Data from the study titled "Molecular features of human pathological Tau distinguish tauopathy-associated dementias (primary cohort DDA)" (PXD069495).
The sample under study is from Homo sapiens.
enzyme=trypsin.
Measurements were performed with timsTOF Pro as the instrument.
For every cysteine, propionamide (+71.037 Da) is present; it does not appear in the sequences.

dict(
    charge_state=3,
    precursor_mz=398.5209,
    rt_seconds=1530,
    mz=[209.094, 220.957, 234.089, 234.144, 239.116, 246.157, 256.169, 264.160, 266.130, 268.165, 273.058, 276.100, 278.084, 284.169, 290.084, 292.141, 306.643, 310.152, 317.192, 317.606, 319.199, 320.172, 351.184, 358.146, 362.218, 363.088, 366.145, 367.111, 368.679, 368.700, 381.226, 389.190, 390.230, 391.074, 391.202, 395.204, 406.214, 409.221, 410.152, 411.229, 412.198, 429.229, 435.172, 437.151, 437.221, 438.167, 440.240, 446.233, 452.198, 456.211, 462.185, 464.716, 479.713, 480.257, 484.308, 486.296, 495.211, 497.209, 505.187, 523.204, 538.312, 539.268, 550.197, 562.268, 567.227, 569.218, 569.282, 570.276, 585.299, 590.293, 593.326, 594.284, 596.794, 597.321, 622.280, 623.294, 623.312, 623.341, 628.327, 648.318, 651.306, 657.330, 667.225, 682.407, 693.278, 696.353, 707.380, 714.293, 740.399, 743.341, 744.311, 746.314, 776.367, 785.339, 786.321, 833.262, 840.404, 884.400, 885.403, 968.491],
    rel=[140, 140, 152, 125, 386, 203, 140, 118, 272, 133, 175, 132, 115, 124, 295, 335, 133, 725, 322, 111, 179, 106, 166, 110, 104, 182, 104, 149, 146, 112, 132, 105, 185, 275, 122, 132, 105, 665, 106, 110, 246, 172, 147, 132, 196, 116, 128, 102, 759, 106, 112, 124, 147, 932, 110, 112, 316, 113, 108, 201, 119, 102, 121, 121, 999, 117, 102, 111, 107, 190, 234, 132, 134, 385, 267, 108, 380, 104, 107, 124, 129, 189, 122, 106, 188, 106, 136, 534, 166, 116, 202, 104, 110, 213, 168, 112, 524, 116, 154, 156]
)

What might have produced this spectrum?
ATHVAFDCMK - 99%

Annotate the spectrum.
292.141 is b3-18 | 310.152 is b3 | 381.226 is a4 | 409.221 is b4 | 435.172 is y3-17 | 437.151 is internal-FDC | 452.198 is y3 | 480.257 is b5 | 550.197 is y4-17 | 567.227 is y4 | 714.293 is y5 | 785.339 is y6 | 884.400 is y7

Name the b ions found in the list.
b3, b4 and b5.

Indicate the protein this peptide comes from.
1-acyl-sn-glycerol-3-phosphate acyltransferase epsilon (AGPAT5, Q9NUQ2), residues 210 to 219.

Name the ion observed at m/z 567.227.
The m/z 567.227 peak is y4, meaning the last 4 residues (DCMK), charge 1+.

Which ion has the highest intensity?
The ion y4 accounts for m/z 567.227: the last 4 residues (DCMK), charge 1+.